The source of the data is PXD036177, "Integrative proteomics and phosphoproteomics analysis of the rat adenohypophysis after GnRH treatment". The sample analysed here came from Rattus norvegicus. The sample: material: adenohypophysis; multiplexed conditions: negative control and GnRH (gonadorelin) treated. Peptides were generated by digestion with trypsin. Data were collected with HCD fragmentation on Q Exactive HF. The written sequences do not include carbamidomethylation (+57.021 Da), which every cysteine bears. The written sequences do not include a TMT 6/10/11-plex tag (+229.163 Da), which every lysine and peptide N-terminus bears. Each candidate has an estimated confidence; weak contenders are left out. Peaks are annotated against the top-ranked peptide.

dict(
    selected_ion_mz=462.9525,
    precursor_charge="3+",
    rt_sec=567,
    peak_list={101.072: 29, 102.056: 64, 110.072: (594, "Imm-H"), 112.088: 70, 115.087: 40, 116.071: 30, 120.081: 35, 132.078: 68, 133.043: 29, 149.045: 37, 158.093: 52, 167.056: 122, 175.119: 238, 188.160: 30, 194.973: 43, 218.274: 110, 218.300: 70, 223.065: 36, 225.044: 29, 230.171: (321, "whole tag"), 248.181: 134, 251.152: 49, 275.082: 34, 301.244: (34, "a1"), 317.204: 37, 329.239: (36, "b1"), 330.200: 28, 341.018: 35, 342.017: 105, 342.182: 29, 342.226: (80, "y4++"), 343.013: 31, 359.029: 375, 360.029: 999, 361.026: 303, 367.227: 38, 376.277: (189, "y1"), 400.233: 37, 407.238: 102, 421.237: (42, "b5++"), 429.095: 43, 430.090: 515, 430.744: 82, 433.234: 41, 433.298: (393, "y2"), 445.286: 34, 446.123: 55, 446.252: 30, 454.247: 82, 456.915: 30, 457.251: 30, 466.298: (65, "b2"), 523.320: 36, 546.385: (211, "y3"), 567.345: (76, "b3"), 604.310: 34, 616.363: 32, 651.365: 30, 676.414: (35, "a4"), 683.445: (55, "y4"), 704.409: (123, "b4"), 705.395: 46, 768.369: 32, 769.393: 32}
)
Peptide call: VHTHHLGK
Probability: 99%
Elemental formula: C57[13C]8H105N17[15N]2O14
Bonds covered: 7 of 7
Protein match: Peptidylglycine alpha-amidating monooxygenase (Pam, P14925)
Location: 241-248
Organism: Rattus norvegicus
Neutral mass: 1385.836 Da
Stretches of unproven order: none